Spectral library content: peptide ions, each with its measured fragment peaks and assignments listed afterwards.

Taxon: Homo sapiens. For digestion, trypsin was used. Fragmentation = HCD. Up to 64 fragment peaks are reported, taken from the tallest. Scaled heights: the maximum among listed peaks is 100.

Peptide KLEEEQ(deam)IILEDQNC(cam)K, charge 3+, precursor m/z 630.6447
1) Masse 101.07 Int. 3 <imm(Q)>
2) Masse 102.06 Int. 19 <imm(E)>
3) Masse 110.07 Int. 8
4) Masse 120.08 Int. 31
5) Masse 129.07 Int. 9
6) Masse 129.10 Int. 13 <y_1-H2O>
7) Masse 130.09 Int. 5 <y_1-NH3>
8) Masse 136.08 Int. 14
9) Masse 147.11 Int. 11 <y_1>
10) Masse 150.06 Int. 7
11) Masse 167.08 Int. 7
12) Masse 173.13 Int. 5
13) Masse 175.12 Int. 5
14) Masse 181.06 Int. 3
15) Masse 185.09 Int. 5
16) Masse 199.18 Int. 12 <internal II-CO>
17) Masse 201.12 Int. 11
18) Masse 215.14 Int. 17 <internal LE-CO>
19) Masse 217.08 Int. 14 <internal ED-CO>
20) Masse 227.07 Int. 3 <internal ED-H2O>
21) Masse 227.18 Int. 7 <internal II>
22) Masse 233.10 Int. 3
23) Masse 241.08 Int. 6
24) Masse 243.13 Int. 19 <internal LE>
25) Masse 245.08 Int. 5 <internal ED>
26) Masse 266.12 Int. 6
27) Masse 307.14 Int. 23 <y_2>
28) Masse 346.12 Int. 10
29) Masse 371.23 Int. 3 <b_3>
30) Masse 404.16 Int. 7 <y_3-NH3>
31) Masse 421.19 Int. 16 <y_3>
32) Masse 436.72 Int. 3
33) Masse 453.70 Int. 6 <y_7 2+>
34) Masse 520.25 Int. 3
35) Masse 532.22 Int. 14 <y_4-NH3>
36) Masse 549.25 Int. 14 <y_4>
37) Masse 581.23 Int. 7
38) Masse 587.28 Int. 6
39) Masse 659.30 Int. 6
40) Masse 664.27 Int. 36 <y_5>
41) Masse 686.35 Int. 8
42) Masse 694.31 Int. 7
43) Masse 740.34 Int. 6 <b_6-H2O>
44) Masse 758.36 Int. 53 <b_6>
45) Masse 774.32 Int. 14
46) Masse 775.29 Int. 10
47) Masse 793.31 Int. 70 <y_6>
48) Masse 815.39 Int. 14
49) Masse 841.40 Int. 6
50) Masse 843.45 Int. 13 <a_7>
51) Masse 852.36 Int. 7
52) Masse 853.41 Int. 6
53) Masse 871.44 Int. 100 <b_7>
54) Masse 889.39 Int. 3
55) Masse 896.40 Int. 3
56) Masse 906.40 Int. 68 <y_7>
57) Masse 914.44 Int. 9
58) Masse 956.53 Int. 6 <a_8>
59) Masse 974.45 Int. 15
60) Masse 984.53 Int. 50 <b_8>
61) Masse 997.47 Int. 12
62) Masse 999.43 Int. 6
63) Masse 1019.49 Int. 13 <y_8>
64) Masse 1020.47 Int. 7
Posterior probability: 99%

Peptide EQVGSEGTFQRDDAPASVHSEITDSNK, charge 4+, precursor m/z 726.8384
1) Masse 102.06 Int. 12 <a_1>
2) Masse 110.07 Int. 18 <imm(H)>
3) Masse 129.07 Int. 32
4) Masse 129.10 Int. 25 <y_1-H2O>
5) Masse 130.09 Int. 5 <y_1-NH3>
6) Masse 147.08 Int. 12
7) Masse 147.11 Int. 7 <y_1>
8) Masse 185.17 Int. 3
9) Masse 195.08 Int. 3
10) Masse 212.10 Int. 14
11) Masse 217.08 Int. 3 <internal SE>
12) Masse 223.07 Int. 5
13) Masse 226.12 Int. 6
14) Masse 240.10 Int. 72 <b_2-H2O>
15) Masse 241.08 Int. 6 <b_2-NH3>
16) Masse 244.13 Int. 3 <y_2-NH3>
17) Masse 252.18 Int. 8
18) Masse 258.11 Int. 40 <b_2>
19) Masse 261.16 Int. 6 <y_2>
20) Masse 294.15 Int. 6
21) Masse 311.17 Int. 16
22) Masse 329.18 Int. 7 <a_3>
23) Masse 339.17 Int. 21 <b_3-H2O>
24) Masse 348.19 Int. 23 <y_3>
25) Masse 396.19 Int. 6 <b_4-H2O>
26) Masse 515.74 Int. 19 <y_9 2+>
27) Masse 564.27 Int. 7 <y_5>
28) Masse 608.80 Int. 5 <y_11 2+>
29) Masse 658.30 Int. 3
30) Masse 690.33 Int. 3
31) Masse 692.84 Int. 15 <y_13 2+>
32) Masse 706.67 Int. 6
33) Masse 751.34 Int. 3
34) Masse 753.36 Int. 5
35) Masse 759.02 Int. 20 <y_21 3+>
36) Masse 777.34 Int. 3
37) Masse 796.38 Int. 5
38) Masse 802.04 Int. 13 <y_22 3+>
39) Masse 806.39 Int. 7 <y_7>
40) Masse 825.73 Int. 6
41) Masse 831.05 Int. 11 <y_23 3+>
42) Masse 844.05 Int. 11
43) Masse 850.06 Int. 59 <y_24 3+>
44) Masse 850.39 Int. 100 <y_24 3+ M+1>
45) Masse 877.41 Int. 6
46) Masse 878.42 Int. 6
47) Masse 883.08 Int. 30 <y_25 3+>
48) Masse 885.40 Int. 3
49) Masse 893.42 Int. 23 <y_8>
50) Masse 937.42 Int. 3
51) Masse 1030.48 Int. 15 <y_9>
52) Masse 1031.49 Int. 8
53) Masse 1037.50 Int. 3
54) Masse 1093.46 Int. 6
55) Masse 1101.00 Int. 9 <y_20-NH3 2+>
56) Masse 1129.55 Int. 3 <y_10>
57) Masse 1151.55 Int. 3
58) Masse 1164.50 Int. 5
59) Masse 1165.50 Int. 6
60) Masse 1192.52 Int. 4
61) Masse 1193.52 Int. 5
62) Masse 1202.52 Int. 9
63) Masse 1518.70 Int. 5
64) Masse 1519.69 Int. 7
Posterior probability: 99%

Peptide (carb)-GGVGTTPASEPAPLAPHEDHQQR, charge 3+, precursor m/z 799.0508
1) Masse 129.10 Int. 15
2) Masse 141.10 Int. 12 <internal PA-CO>
3) Masse 169.10 Int. 21 <internal PA>
4) Masse 175.12 Int. 26 <y_1>
5) Masse 183.15 Int. 11
6) Masse 185.09 Int. 34
7) Masse 214.12 Int. 9 <internal GVG>
8) Masse 229.13 Int. 55 <a_3>
9) Masse 240.14 Int. 8
10) Masse 242.11 Int. 26
11) Masse 242.15 Int. 17
12) Masse 256.13 Int. 19 <internal PAS>
13) Masse 257.12 Int. 78 <b_3>
14) Masse 257.16 Int. 9
15) Masse 270.15 Int. 9 <internal TPA>
16) Masse 282.18 Int. 17 <internal APL>
17) Masse 285.16 Int. 17
18) Masse 297.16 Int. 9
19) Masse 314.15 Int. 31 <b_4>
20) Masse 357.18 Int. 13 <internal GTTP>
21) Masse 367.16 Int. 23
22) Masse 379.23 Int. 14 <internal PAPL>
23) Masse 385.17 Int. 39 <internal PASE>
24) Masse 397.18 Int. 31 <b_5-H2O>
25) Masse 411.24 Int. 11
26) Masse 415.20 Int. 8 <b_5>
27) Masse 450.27 Int. 25 <internal PAPLA>
28) Masse 455.23 Int. 12
29) Masse 473.28 Int. 14
30) Masse 475.21 Int. 13 <y_7 2+>
31) Masse 480.22 Int. 9
32) Masse 498.23 Int. 44 <b_6-H2O>
33) Masse 523.74 Int. 27 <y_8 2+>
34) Masse 541.35 Int. 53
35) Masse 553.26 Int. 14 <internal PASEPA>
36) Masse 568.29 Int. 57 <y_4>
37) Masse 643.35 Int. 9
38) Masse 664.33 Int. 44 <y_11 2+>
39) Masse 683.32 Int. 15 <y_5>
40) Masse 699.85 Int. 8 <y_12 2+>
41) Masse 713.38 Int. 8
42) Masse 714.41 Int. 16
43) Masse 735.38 Int. 17
44) Masse 739.36 Int. 9 <y_13-H2O 2+>
45) Masse 748.37 Int. 58 <y_13 2+>
46) Masse 756.38 Int. 15
47) Masse 778.46 Int. 44
48) Masse 803.89 Int. 8 <y_14-H2O 2+>
49) Masse 812.38 Int. 10
50) Masse 834.44 Int. 9
51) Masse 856.41 Int. 12 <y_15 2+>
52) Masse 891.94 Int. 8 <y_16 2+>
53) Masse 940.46 Int. 44 <y_17 2+>
54) Masse 945.51 Int. 16
55) Masse 946.53 Int. 8
56) Masse 949.43 Int. 10 <y_7>
57) Masse 988.53 Int. 9
58) Masse 991.49 Int. 9
59) Masse 1029.46 Int. 9 <y_8-NH3>
60) Masse 1046.48 Int. 100 <y_8>
61) Masse 1117.51 Int. 23 <y_9>
62) Masse 1230.62 Int. 8
63) Masse 1327.65 Int. 59 <y_11>
64) Masse 1495.74 Int. 39 <y_13>
Posterior probability: 99%